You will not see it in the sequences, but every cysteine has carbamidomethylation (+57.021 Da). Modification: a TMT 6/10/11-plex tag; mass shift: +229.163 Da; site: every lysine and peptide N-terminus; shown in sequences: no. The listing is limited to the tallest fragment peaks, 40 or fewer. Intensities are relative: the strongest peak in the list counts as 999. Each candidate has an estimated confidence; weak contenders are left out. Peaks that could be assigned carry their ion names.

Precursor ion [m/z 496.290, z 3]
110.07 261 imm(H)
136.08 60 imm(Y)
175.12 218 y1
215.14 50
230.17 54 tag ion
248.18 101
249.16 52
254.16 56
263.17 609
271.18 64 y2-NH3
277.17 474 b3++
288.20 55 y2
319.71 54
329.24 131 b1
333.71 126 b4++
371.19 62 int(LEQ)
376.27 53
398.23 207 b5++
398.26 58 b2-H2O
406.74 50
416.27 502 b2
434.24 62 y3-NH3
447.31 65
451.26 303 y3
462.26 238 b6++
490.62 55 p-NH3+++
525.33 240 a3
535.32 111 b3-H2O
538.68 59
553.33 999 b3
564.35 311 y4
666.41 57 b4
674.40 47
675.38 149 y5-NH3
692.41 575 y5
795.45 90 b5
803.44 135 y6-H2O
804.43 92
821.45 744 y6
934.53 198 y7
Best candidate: VSHLEQIYIR [99%]
Explained intensity: 84%
Bond coverage: 9 of 9
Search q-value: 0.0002
Protein match: Small nuclear ribonucleoprotein Sm D3 (CTHT_0065260, G0SG70)
Residues: 57-66
Precursor neutral mass: 1485.848 Da

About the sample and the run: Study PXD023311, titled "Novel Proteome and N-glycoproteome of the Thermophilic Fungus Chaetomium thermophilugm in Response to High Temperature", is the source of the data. The material is from Thermochaetoides thermophila. Experimental condition: strain: CGMCC 3.17990; material: mycelium; medium: CCM medium; time: 3 days growth; temperature: 30, 50 and 55 °C mixed in one TMT set; fraction: 14. The digest was prepared with trypsin. Mass spectrometer Q Exactive Plus, fragmentation HCD.